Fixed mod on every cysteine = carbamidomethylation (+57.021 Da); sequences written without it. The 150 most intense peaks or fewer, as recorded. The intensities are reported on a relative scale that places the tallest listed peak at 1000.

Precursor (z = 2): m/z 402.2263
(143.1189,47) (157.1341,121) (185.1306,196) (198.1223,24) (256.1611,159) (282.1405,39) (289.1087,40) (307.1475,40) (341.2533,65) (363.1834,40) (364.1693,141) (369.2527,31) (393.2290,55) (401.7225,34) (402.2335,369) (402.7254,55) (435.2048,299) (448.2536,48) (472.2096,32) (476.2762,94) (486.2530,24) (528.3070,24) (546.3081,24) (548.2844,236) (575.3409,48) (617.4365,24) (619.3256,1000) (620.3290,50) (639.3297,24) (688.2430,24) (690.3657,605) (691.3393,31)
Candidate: IAALAGCK (0.99)
PTMs: only the fixed ones
Formula: C34H62N10O10S
Calculated mass: 802.4371 Da
Error: +1.2 ppm
Share of listed intensity explained: 73%
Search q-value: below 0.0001
Source protein: Liver carboxylesterase 1 (Ces1, Q8VCC2)
Order not fixed by the main ion series: C7-K8
Labelled peaks:
619.3256	y6
690.3657	y7
435.2048	y4
548.2844	y5
185.1306	b2
256.1611	b3
364.1693	y3
157.1341	a2
393.2290	precursor-H2O^2
620.3290	y6+i
307.1475	y2
369.2527	b4
639.3297	b7-H2O

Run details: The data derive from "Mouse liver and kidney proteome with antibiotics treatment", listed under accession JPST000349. The sample analysed here came from Mus musculus. The study asks how dysbiosis (altered gut flora, for example after antibiotic treatment) changes protein levels in mouse liver and kidney, focusing on drug-metabolizing enzymes and transporters relevant to pharmacokinetics. Proteolytic enzyme: trypsin. The instrument used was TripleTOF 5600.